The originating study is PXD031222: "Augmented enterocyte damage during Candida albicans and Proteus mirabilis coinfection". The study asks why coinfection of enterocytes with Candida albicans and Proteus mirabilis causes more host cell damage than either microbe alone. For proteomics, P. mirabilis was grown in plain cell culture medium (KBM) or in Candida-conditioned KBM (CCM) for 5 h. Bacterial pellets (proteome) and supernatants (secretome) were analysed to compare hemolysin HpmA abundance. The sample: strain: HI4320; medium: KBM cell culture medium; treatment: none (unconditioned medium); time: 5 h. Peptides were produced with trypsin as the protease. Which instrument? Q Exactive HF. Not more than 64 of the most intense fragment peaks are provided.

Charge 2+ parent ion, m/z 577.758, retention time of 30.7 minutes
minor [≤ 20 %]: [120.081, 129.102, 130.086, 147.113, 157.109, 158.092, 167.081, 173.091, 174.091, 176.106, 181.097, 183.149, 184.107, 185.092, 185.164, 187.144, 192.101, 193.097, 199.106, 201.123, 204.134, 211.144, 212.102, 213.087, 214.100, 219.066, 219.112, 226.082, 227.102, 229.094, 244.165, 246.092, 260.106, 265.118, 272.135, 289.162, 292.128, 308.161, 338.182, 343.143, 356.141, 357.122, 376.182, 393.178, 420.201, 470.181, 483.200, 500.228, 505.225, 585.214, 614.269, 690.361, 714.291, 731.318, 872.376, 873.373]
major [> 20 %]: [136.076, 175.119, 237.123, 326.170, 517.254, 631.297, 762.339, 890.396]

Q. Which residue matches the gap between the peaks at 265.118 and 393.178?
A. Difference 128.060, in line with glutamine (Q) (residue mass 128.059).

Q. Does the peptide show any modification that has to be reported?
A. No reportable modification.

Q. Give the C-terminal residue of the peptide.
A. R (arginine).

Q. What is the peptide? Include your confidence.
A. TYQMNPMNR
Probability: 99%
Alternatives: nothing close

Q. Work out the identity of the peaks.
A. y1+ = 175.119 | y2+ = 289.162 | y3+ = 420.201 | y4+ = 517.254 | y5+ = 631.297 | y6+ = 762.339 | y7+ = 890.396 | b2+ = 265.118 | b3+ = 393.178 | y1-H2O+ = 157.109 | y1-NH3+ = 158.092 | y2-NH3+ = 272.135 | y4-NH3+ = 500.228 | y5-NH3+ = 614.269 | y7-NH3+ = 873.373 | a2+ = 237.123 | internal NP-CO = 184.107 | internal NP = 212.102 | internal MN = 246.092 | internal QM = 260.106 | internal YQ = 292.128 | internal MNP = 343.143 | immonium Y = 136.076
Probable co-eluting peptide: DPLVPEENDK, 2+, precursor 578.28. Ions: y1+ = 147.113 | b2+ = 213.087 | b3+ = 326.170 | y3+ = 376.182 | y4+ = 505.225 | y6+ = 731.318